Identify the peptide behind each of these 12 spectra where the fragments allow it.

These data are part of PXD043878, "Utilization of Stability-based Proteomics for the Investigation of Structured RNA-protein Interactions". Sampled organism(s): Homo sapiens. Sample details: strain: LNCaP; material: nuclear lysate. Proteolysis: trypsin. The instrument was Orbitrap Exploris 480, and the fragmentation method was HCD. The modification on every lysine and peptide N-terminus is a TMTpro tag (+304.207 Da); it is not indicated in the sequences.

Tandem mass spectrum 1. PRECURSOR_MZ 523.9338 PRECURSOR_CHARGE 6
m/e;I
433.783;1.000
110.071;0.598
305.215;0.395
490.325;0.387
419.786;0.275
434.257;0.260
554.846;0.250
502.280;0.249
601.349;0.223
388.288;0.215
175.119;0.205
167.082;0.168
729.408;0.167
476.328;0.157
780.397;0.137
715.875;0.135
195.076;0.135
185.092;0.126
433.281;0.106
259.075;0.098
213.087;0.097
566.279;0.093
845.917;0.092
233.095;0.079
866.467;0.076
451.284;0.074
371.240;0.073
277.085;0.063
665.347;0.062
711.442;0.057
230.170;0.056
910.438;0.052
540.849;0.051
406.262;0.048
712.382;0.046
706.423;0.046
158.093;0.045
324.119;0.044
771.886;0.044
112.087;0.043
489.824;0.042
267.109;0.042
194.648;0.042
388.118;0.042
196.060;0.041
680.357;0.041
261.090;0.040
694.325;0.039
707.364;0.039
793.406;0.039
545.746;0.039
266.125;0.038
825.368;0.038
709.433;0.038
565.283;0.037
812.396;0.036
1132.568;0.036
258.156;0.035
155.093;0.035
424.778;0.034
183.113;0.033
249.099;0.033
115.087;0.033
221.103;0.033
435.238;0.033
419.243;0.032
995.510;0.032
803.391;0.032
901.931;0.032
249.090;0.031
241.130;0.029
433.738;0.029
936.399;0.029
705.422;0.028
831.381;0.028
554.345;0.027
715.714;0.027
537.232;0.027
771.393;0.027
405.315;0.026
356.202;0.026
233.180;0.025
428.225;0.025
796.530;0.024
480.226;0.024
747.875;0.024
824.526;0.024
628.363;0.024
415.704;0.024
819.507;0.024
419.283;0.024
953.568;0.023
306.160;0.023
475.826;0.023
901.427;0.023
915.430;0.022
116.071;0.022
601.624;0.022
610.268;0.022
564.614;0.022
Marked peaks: y1 (175.119) | y2 (306.160) | y3 (419.243) | y4 (566.279) | y5 (665.347) | y6 (793.406) | y12 2+ (747.875) | y13 2+ (812.396) | b1 (434.257) | b2 2+ (433.783) | b3 2+ (490.325) | b4 2+ (554.846) | b5 2+ (628.363) | y1-NH3 (158.093) | y4-CH4SO (502.280) | y5-CH4SO (601.349) | y6-CH4SO (729.408) | y7-CH4SO (866.467) | y8-CH4SO (995.510) | y9-CH4SO (1132.568) | y12-CH4SO 2+ (715.875) | y13-CH4SO 2+ (780.397) | y13-H2O 2+ (803.391) | b2-H2O 2+ (424.778) | a1 (406.262) | EAAR internal (428.225) | Imm-H (110.071) | Imm-R-NH3 (112.087) | tag ion (305.215)
Suggested sequence: EKLEM[Oxidation]EMEAARHEHQVM[Oxidation]LMR 65% / EKLEMEM[Oxidation]EAARHEHQVM[Oxidation]LMR 25% / EKLEM[Oxidation]EMEAARHEHQVMLM[Oxidation]R 5%
Positional isomers that this scan does not fully resolve.

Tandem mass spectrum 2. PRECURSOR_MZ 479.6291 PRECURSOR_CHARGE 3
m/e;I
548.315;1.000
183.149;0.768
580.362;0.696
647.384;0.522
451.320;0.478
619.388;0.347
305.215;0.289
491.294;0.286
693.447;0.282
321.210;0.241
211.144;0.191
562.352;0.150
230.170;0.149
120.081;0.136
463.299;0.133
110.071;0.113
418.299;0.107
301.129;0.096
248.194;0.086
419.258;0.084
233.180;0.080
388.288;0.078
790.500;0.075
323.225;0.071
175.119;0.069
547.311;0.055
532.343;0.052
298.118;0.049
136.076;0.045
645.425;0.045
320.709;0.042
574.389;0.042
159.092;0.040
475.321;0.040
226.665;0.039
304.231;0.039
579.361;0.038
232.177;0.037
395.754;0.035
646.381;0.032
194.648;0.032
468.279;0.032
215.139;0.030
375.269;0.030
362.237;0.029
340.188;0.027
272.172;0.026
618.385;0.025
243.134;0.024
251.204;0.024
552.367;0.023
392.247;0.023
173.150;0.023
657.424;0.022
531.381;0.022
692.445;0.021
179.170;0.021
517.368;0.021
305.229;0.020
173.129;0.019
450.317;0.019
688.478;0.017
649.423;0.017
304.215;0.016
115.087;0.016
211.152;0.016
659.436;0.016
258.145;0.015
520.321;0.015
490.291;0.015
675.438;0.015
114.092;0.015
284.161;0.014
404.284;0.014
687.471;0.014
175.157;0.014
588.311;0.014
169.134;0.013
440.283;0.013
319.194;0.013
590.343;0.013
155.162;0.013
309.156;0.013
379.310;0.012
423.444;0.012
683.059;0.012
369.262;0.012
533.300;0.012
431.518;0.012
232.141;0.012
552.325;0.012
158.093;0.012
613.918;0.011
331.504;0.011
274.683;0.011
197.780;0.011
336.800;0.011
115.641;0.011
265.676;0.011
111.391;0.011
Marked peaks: y1 (451.320) | y2 (580.362) | y3 (693.447) | y4 (790.500) | y4 2+ (395.754) | b1 (491.294) | b2 (548.315) | b3 (647.384) | y2-H2O (562.352) | y3-H2O (675.438) | a1 (463.299) | a2 (520.321) | a3 (619.388) | PI-CO internal (183.149) | PI internal (211.144) | IE-CO internal (215.139) | IE internal (243.134) | PIE internal (340.188) | Imm-W (159.092) | tag ion (305.215)
Suggested sequence: WGVPIEK 98%

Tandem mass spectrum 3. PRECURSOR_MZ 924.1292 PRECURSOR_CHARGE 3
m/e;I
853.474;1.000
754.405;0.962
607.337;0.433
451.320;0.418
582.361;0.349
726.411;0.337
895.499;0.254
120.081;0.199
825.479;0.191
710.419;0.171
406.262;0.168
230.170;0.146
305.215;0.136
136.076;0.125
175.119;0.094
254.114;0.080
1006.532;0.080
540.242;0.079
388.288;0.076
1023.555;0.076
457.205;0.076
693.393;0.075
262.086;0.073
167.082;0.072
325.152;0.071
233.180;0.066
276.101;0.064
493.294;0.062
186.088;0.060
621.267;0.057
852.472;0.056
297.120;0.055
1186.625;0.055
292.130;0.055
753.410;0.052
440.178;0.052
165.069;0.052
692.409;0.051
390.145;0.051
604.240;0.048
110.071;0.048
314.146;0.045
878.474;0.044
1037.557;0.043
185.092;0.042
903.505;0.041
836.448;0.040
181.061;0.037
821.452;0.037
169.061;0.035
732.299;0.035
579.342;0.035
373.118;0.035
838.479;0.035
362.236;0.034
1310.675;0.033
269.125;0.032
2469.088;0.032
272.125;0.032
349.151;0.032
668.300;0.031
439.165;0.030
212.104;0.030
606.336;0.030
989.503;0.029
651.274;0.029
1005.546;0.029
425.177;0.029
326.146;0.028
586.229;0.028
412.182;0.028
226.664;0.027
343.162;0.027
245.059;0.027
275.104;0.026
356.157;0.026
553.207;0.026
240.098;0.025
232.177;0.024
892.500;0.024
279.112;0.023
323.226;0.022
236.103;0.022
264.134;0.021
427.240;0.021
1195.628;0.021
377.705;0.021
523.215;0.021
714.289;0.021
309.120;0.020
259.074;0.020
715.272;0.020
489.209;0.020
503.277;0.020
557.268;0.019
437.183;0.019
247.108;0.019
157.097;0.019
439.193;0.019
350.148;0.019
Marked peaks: y1 (451.320) | y2 (582.361) | y3 (710.419) | y4 (838.479) | y5 (895.499) | y6 (1023.555) | y7 (1186.625) | b1 (406.262) | b2 (493.294) | b3 (607.337) | b4 (754.405) | b5 (853.474) | b7 (1037.557) | b9 (1195.628) | y3-H2O (692.409) | y3-NH3 (693.393) | y4-NH3 (821.452) | y5-NH3 (878.474) | y6-NH3 (1006.532) | b5-NH3 (836.448) | a3 (579.342) | a4 (726.411) | a5 (825.479) | PS-CO internal (157.097) | PS-H2O internal (167.082) | PS internal (185.092) | AN internal (186.088) | PSS-H2O internal (254.114) | NM[Oxidation] internal (262.086) | QY-CO internal (264.134) | PSS internal (272.125) | M[Oxidation]Q internal (276.101) | QY internal (292.130) | QGQ internal (314.146) | PSSA internal (343.162) | SNF internal (349.151) | NM[Oxidation]Q internal (390.145) | M[Oxidation]QY internal (439.165) | PSSAN internal (457.205) | NM[Oxidation]QY internal (553.207) | PSSANM[Oxidation] internal (604.240) | Imm-F (120.081) | Imm-Y (136.076) | tag ion (305.215)
Suggested sequence: TSNFVPSSANM[Oxidation]QYQGQQMK 99%

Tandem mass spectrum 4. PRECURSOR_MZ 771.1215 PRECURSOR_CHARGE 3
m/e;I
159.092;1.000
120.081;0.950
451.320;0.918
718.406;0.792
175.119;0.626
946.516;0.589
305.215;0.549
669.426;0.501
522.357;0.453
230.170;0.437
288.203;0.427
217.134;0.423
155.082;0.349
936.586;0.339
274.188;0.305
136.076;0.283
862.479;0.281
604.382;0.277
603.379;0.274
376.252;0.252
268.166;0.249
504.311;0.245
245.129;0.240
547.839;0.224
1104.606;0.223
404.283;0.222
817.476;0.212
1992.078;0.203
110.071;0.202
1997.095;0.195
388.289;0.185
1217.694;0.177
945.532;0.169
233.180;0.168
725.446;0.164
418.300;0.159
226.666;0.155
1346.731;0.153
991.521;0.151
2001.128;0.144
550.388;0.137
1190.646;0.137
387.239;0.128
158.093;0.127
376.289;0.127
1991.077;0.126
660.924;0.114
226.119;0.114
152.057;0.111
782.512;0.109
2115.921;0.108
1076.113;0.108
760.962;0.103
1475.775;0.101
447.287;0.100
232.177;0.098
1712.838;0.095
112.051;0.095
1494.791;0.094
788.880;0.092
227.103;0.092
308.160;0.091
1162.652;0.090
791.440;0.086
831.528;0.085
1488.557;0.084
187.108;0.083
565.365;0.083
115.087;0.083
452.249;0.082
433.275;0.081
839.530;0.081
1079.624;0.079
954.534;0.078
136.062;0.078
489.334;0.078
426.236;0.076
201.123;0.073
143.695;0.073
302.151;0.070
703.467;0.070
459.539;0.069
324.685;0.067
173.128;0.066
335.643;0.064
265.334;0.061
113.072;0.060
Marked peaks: y1 (175.119) | y2 (288.203) | y6 (791.440) | y7 (862.479) | y8 (991.521) | y9 (1104.606) | y10 (1217.694) | y11 (1346.731) | y12 (1475.775) | y13 2+ (954.534) | b1 (404.283) | b4 2+ (547.839) | b5 2+ (604.382) | b6 2+ (660.924) | b7 2+ (725.446) | b8 2+ (760.962) | y1-NH3 (158.093) | y13-H2O 2+ (945.532) | a1 (376.289) | Imm-F (120.081) | tag ion (305.215)
Suggested sequence: VKEEIIEAFVQELR 99%

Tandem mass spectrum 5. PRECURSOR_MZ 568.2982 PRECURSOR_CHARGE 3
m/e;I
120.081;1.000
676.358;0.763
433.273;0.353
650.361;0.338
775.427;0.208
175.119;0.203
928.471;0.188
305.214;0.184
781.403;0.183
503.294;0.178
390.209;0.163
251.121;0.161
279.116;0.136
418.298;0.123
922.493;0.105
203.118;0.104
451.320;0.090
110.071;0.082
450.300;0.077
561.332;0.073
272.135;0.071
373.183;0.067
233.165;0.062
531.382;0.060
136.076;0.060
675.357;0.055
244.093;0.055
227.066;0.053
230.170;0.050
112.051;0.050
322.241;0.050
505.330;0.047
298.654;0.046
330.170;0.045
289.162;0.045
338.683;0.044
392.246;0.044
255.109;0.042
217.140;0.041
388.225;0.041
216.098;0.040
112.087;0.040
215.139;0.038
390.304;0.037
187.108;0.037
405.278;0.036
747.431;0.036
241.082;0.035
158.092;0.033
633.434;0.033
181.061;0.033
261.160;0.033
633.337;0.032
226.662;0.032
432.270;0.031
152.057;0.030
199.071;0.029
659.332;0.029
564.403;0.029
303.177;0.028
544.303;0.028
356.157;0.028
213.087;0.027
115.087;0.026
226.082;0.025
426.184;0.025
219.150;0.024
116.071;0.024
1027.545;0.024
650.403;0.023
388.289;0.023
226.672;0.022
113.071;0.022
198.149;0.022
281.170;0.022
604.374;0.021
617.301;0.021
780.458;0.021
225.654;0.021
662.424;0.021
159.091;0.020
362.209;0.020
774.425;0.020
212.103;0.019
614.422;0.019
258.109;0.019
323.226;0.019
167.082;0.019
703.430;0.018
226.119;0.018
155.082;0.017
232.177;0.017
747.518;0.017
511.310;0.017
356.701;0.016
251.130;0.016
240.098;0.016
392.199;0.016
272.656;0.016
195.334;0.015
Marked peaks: y1 (175.119) | y2 (289.162) | y3 (390.209) | y4 (503.294) | y5 (650.361) | y6 (781.403) | y7 (928.471) | y8 (1027.545) | b1 (433.273) | b2 (561.332) | b3 (676.358) | b4 (775.427) | b5 (922.493) | y1-NH3 (158.092) | y2-NH3 (272.135) | y3-NH3 (373.183) | y5-NH3 (633.337) | b2-NH3 (544.303) | b3-NH3 (659.332) | a1 (405.278) | a4 (747.431) | LT internal (215.139) | TN internal (216.098) | FL-CO internal (233.165) | QD internal (244.093) | FM-CO internal (251.121) | FL internal (261.160) | FM internal (279.116) | FLT internal (362.209) | MFL internal (392.199) | FMF internal (426.184) | Imm-R-NH3 (112.087) | Imm-F (120.081) | tag ion (305.214)
Suggested sequence: QQDVFMFLTNR 99%

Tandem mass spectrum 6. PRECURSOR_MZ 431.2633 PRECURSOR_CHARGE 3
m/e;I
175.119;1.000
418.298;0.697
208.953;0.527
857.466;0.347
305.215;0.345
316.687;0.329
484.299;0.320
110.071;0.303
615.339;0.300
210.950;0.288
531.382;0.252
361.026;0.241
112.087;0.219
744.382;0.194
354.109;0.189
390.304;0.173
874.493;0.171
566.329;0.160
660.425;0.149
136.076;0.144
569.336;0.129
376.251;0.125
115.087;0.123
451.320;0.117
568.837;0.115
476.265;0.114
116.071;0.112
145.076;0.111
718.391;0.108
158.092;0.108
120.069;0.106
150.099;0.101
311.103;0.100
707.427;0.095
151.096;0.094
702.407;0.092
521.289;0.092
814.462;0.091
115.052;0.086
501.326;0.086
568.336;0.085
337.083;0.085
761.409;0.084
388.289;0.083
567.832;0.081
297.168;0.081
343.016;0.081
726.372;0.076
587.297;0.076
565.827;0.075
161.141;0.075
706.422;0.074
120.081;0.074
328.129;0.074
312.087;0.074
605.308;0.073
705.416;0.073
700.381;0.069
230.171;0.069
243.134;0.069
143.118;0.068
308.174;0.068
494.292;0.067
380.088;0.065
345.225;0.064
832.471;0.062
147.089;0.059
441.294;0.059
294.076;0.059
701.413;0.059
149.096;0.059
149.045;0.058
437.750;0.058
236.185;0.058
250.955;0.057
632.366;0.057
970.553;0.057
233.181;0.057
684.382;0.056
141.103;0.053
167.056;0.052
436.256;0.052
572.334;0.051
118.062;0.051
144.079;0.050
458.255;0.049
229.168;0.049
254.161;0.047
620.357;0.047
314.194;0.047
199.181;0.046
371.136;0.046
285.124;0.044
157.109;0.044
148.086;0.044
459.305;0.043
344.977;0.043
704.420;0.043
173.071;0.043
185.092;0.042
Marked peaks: y1 (175.119) | y4 (501.326) | y5 (632.366) | y5 2+ (316.687) | y6 (761.409) | y7 (874.493) | y7 2+ (437.750) | b1 (418.298) | b2 (531.382) | b3 (660.425) | y1-H2O (157.109) | y1-NH3 (158.092) | y2-NH3 (314.194) | y4-NH3 (484.299) | y5-NH3 (615.339) | y5-NH3 2+ (308.174) | y6-NH3 (744.382) | y7-NH3 (857.466) | a1 (390.304) | MGLR internal (458.255) | Imm-R-NH3 (112.087) | tag ion (305.215)
Suggested sequence: LLEMGLRR 99%

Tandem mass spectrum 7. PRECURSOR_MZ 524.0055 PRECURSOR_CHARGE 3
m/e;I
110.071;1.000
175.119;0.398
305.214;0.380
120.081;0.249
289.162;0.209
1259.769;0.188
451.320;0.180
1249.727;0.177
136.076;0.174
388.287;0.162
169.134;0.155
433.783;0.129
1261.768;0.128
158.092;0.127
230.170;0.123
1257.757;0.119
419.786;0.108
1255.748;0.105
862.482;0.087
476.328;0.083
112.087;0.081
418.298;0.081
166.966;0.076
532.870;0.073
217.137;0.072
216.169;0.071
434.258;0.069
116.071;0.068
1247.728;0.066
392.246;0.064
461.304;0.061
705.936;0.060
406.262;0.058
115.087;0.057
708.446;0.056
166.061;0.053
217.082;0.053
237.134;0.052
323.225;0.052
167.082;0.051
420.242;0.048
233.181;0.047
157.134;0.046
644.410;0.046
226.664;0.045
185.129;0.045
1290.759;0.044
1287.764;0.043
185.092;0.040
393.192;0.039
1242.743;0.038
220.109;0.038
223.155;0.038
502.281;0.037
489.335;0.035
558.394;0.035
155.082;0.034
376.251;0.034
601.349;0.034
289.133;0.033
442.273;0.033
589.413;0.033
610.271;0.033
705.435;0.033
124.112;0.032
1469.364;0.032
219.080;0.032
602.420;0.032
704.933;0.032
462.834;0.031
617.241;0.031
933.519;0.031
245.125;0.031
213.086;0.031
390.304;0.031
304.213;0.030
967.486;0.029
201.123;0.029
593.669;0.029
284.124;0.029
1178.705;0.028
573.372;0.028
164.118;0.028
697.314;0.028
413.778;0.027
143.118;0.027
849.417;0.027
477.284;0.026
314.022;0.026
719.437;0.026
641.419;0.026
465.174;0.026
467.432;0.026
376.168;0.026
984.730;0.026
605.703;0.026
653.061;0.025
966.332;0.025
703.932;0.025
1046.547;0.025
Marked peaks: y1 (175.119) | y3 (393.192) | b1 (406.262) | b2 2+ (419.786) | b3 2+ (476.328) | b4 2+ (532.870) | b5 2+ (589.413) | y1-NH3 (158.092) | y2-NH3 (245.125) | y3-NH3 (376.168) | y5-H2O (601.349) | Imm-R-NH3 (112.087) | tag ion (305.214)
Suggested sequence: TKLLLMSR 90%

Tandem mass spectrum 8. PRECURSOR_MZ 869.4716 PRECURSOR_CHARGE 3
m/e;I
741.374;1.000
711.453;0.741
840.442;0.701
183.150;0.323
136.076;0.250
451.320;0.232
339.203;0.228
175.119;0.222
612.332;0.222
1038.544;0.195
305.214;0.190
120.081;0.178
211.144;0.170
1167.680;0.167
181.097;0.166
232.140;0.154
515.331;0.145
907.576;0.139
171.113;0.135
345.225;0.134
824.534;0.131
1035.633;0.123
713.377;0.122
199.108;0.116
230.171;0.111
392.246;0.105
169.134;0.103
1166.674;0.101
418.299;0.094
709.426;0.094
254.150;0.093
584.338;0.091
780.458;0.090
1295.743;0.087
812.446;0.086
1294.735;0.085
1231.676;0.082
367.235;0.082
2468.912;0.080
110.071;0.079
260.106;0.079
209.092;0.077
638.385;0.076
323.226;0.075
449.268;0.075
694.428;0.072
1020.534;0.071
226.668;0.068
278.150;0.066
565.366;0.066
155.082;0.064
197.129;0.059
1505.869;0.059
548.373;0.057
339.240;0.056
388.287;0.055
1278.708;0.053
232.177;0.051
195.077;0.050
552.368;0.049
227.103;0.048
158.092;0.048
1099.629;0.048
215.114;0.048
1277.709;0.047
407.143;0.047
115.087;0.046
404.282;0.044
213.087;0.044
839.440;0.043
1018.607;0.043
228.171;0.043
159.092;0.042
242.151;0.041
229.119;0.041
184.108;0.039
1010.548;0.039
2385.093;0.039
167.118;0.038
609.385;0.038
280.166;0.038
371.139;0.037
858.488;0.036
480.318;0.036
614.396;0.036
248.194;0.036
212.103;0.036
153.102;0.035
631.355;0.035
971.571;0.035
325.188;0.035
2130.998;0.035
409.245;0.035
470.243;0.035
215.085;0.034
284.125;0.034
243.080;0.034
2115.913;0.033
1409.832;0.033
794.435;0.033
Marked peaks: y1 (175.119) | y2 (232.140) | y3 (345.225) | y5 (515.331) | y6 (614.396) | y7 (711.453) | y8 (824.534) | y9 (971.571) | y10 (1099.629) | b1 (392.246) | b2 (449.268) | b3 (612.332) | b4 (741.374) | b5 (840.442) | b7 (1038.544) | y1-NH3 (158.092) | y2-NH3 (215.114) | y7-NH3 (694.428) | y9-CH4SO (907.576) | y10-CH4SO (1035.633) | y11-CH4SO (1166.674) | y12-CH4SO (1294.735) | b7-H2O (1020.534) | a3 (584.338) | a4 (713.377) | a5 (812.446) | a7 (1010.548) | VP-CO internal (169.134) | GL internal (171.113) | PT-H2O internal (181.097) | PI-CO internal (183.150) | VP internal (197.129) | PT internal (199.108) | PI internal (211.144) | EV internal (229.119) | IQ internal (242.151) | PVG internal (254.150) | QM internal (260.106) | PIQ internal (339.203) | IPVG internal (367.235) | MQM[Oxidation] internal (407.143) | PTPI internal (409.245) | PIQM internal (470.243) | PVGLL internal (480.318) | Imm-Y (136.076) | tag ion (305.214) | y12-CH4SO M+1 (1295.743)
Suggested sequence: SGYEVPTPIQMQM[Oxidation]IPVGLLGR 99%

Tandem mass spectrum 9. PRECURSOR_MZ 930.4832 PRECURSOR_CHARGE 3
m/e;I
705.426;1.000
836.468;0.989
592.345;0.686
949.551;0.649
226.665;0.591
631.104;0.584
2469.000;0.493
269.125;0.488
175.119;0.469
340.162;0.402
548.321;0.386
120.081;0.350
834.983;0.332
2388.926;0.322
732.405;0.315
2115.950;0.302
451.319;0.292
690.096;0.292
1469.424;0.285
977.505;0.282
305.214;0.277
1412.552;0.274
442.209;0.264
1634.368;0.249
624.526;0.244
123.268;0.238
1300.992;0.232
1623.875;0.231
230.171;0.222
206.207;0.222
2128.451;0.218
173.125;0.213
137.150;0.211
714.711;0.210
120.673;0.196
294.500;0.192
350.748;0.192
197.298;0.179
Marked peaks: y1 (175.119) | y4 (548.321) | y6 (732.405) | y9 (977.505) | b3 (592.345) | b4 (705.426) | b5 (836.468) | b6 (949.551) | PGN internal (269.125) | PGNA internal (340.162) | Imm-F (120.081) | tag ion (305.214)
Suggested sequence: MGVLMLPGNAFYVDSSAPSPYLR 90%

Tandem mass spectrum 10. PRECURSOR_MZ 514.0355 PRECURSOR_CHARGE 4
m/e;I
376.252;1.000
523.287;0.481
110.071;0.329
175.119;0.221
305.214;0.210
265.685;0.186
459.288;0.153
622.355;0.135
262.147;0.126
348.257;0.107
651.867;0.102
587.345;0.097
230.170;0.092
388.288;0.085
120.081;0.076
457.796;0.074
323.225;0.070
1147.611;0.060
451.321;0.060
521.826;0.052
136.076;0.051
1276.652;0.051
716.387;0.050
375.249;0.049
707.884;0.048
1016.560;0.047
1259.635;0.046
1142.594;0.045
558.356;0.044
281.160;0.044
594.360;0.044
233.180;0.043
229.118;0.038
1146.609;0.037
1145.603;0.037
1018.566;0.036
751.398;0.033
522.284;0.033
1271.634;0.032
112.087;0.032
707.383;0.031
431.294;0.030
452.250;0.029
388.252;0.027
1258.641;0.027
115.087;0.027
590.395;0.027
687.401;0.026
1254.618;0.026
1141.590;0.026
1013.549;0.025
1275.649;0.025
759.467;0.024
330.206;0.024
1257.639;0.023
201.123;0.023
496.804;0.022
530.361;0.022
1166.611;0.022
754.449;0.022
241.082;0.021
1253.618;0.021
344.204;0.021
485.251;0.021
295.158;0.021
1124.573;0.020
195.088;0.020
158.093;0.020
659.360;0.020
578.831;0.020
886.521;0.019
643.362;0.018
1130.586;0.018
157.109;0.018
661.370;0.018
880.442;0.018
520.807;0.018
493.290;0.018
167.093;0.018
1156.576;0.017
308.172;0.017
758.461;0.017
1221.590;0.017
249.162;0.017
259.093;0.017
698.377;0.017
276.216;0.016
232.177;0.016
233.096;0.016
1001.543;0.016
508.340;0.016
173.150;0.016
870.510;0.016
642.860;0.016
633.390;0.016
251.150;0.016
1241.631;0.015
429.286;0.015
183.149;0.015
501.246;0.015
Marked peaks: y1 (175.119) | y4 2+ (429.286) | y5 2+ (457.796) | y6 2+ (521.826) | y7 2+ (587.345) | y8 2+ (651.867) | y9 2+ (716.387) | b1 (376.252) | b2 (523.287) | b3 (622.355) | b4 (751.398) | b5 (880.442) | y1-H2O (157.109) | y1-NH3 (158.093) | y2-NH3 (590.395) | y7-NH3 2+ (578.831) | y8-H2O 2+ (642.860) | y9-H2O 2+ (707.383) | b2-CH4SO (459.288) | b3-CH4SO (558.356) | b4-CH4SO (687.401) | a1 (348.257) | a3 (594.360) | GH-CO internal (167.093) | GH internal (195.088) | VE-CO internal (201.123) | VE internal (229.118) | EE-H2O internal (241.082) | HL internal (251.150) | EE internal (259.093) | GHL internal (308.172) | Imm-H (110.071) | Imm-R-NH3 (112.087) | tag ion (305.214) | y8-H2O 2+ M+1 (643.362) | y9-H2O 2+ M+1 (707.884)
Suggested sequence: AM[Oxidation]VEEMQGHLKR 99%

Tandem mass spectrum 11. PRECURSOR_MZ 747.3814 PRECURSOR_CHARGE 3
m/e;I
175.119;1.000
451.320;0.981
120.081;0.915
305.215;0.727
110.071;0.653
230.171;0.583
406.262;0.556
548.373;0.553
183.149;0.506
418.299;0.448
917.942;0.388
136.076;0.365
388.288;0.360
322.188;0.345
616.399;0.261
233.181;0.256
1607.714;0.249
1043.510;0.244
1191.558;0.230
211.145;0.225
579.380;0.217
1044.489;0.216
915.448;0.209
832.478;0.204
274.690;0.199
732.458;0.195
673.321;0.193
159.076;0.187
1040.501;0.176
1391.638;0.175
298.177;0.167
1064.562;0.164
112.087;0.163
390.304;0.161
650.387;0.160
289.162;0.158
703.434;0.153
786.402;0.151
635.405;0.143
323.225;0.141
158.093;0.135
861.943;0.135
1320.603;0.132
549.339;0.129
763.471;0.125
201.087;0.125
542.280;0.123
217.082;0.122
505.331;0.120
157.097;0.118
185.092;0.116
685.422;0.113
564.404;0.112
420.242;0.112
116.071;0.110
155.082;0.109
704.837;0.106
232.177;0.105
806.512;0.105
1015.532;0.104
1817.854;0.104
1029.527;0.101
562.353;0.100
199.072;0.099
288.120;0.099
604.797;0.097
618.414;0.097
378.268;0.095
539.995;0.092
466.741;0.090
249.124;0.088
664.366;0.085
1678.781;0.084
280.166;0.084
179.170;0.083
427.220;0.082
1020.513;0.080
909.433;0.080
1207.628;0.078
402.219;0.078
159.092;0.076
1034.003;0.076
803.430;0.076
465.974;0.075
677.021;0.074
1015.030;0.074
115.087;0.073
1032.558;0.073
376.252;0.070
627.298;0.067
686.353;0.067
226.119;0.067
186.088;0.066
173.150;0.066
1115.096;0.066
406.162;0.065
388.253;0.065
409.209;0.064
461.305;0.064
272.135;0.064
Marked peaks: y1 (175.119) | y2 (289.162) | y6 (803.430) | y6 2+ (402.219) | y7 2+ (466.741) | y9 2+ (604.797) | y11 2+ (704.837) | y15 2+ (917.942) | b1 (406.262) | b3 (616.399) | b4 (703.434) | b5 (832.478) | b7 (1032.558) | y1-NH3 (158.093) | y2-NH3 (272.135) | y4-NH3 (542.280) | y5-NH3 (673.321) | y6-NH3 (786.402) | y7-NH3 (915.448) | y8-H2O (1043.510) | y8-NH3 (1044.489) | y9-NH3 (1191.558) | y10-NH3 (1320.603) | y11-NH3 (1391.638) | y13-NH3 (1607.714) | y15-NH3 (1817.854) | y15-NH3 2+ (909.433) | b4-H2O (685.422) | a1 (378.268) | PLS-H2O internal (280.166) | SEA internal (288.120) | PLS internal (298.177) | EFE internal (406.162) | PLSE internal (427.220) | PLSEAE internal (627.298) | Imm-R-NH3 (112.087) | Imm-F (120.081) | tag ion (305.215)
Suggested sequence: TPLSEAEFEEIMNRNR 99%

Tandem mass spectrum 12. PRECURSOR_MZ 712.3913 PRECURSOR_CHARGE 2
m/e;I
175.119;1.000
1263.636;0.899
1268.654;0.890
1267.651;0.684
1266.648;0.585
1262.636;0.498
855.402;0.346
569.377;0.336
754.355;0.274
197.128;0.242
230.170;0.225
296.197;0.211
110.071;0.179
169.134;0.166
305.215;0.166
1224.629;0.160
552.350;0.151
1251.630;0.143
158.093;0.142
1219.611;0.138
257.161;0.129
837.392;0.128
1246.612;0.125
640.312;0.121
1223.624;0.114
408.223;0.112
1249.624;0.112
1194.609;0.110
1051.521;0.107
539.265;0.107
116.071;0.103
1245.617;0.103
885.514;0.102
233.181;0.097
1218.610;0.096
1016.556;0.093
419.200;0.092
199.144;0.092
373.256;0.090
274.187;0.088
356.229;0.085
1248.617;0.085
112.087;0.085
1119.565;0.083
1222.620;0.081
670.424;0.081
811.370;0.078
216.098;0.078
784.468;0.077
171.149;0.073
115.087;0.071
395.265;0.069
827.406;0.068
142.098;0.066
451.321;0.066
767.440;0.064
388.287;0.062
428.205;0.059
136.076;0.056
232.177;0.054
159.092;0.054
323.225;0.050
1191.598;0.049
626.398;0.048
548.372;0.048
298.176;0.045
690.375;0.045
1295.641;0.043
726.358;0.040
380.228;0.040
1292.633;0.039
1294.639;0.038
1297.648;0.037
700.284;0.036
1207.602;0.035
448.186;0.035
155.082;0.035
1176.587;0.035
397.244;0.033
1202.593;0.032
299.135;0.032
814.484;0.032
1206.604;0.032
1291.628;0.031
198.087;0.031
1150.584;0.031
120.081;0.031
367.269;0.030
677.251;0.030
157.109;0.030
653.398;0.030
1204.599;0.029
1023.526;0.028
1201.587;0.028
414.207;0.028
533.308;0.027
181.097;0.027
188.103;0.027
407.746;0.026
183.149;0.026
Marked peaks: y1 (175.119) | y2 (274.187) | y3 (373.256) | y5 (569.377) | y6 (670.424) | y7 (784.468) | y8 (885.514) | y9 (1016.556) | b1 (408.223) | b2 (539.265) | b3 (640.312) | b4 (754.355) | b5 (855.402) | b7 (1051.521) | b8 (1150.584) | y1-H2O (157.109) | y1-NH3 (158.093) | y2-NH3 (257.161) | y3-NH3 (356.229) | y5-NH3 (552.350) | y6-NH3 (653.398) | y7-NH3 (767.440) | b5-H2O (837.392) | a1 (380.228) | a4 (726.358) | a5 (827.406) | a7 (1023.526) | PVV internal (296.197) | TPV internal (298.176) | PVVV internal (395.265) | TPVV internal (397.244) | MTNT internal (448.186) | Imm-R-NH3 (112.087) | tag ion (305.215)
Suggested sequence: CMTNTPVVVR 99%